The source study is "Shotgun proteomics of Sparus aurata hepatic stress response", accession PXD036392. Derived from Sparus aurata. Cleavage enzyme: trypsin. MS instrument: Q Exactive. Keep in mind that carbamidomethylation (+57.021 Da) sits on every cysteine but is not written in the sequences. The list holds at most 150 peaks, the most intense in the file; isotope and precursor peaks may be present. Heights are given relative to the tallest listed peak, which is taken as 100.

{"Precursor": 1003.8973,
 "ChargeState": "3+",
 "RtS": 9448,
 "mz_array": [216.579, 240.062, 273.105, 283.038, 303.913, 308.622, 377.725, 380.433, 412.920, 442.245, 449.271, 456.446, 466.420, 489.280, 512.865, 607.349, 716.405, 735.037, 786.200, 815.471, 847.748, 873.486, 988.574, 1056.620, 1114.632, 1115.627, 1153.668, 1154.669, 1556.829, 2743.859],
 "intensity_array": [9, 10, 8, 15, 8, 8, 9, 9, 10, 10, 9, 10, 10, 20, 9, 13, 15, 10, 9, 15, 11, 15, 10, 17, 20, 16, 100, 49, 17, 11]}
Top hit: YPLPALAFIQVLQSSDLPAGLVNIISGGR (0.90)
Molecular formula: C139H225N35O39 | Theoretical neutral mass: 3008.6699 Da | Mass error: +0.1 ppm | Matched intensity: 55% | Cleavages seen: 7 of 28 | Protein match: Aldehyde dehydrogenase 16 family, member A1 (aldh16a1, A0A671X9Q7) | Residues: 689-717 | Observed mass: 3008.670 Da | Stretches of unproven order: Y1-F8, I9-Q10, V11-L17, A19-L21, N23-I24, I25-R29
Fragment assignments: 1153.67 -> y_12+ | 1154.67 -> y_12+ iso1 | 489.28 -> y_5+ | 1114.63 -> b_10+ | 1056.62 -> y_11+ | 1115.63 -> b_10+ iso1 | 716.41 -> y_7+ | 815.47 -> y_8+ | 873.49 -> b_8+